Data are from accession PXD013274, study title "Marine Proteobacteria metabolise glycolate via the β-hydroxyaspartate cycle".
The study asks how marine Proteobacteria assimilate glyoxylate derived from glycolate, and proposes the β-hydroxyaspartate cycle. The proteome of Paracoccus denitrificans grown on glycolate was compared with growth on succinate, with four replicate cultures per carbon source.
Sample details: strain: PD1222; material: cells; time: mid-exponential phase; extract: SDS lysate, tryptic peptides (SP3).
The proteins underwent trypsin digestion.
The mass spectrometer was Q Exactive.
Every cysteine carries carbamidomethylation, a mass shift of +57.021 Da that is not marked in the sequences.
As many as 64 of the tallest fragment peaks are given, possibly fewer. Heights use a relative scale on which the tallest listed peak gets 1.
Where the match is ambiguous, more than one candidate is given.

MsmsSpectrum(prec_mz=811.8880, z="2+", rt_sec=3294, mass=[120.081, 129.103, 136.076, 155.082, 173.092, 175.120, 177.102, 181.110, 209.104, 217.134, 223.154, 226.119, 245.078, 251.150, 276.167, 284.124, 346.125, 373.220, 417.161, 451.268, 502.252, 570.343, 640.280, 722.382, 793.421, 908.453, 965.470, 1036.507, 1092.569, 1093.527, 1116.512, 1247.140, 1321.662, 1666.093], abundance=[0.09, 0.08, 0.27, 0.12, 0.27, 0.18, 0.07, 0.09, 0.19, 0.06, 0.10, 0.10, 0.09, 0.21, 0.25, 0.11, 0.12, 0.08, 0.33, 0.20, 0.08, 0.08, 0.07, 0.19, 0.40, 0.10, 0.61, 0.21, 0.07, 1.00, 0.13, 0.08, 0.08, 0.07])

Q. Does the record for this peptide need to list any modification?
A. Negative.

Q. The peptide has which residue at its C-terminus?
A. Arginine, i.e. R.

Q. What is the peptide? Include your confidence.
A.
1) ATEDLGAGDAGVDIYR (prob. 99%)

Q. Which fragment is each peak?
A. immonium Y (136.076), b2-H2O (155.082), b2 (173.092), y1 (175.120), internal ED (245.078), b3-H2O (284.124), internal TED (346.125), b4 (417.161), y3 (451.268), y6 (722.382), y7 (793.421), y8 (908.453), y9 (965.470), y10 (1036.507), y11 (1093.527), y13 (1321.662)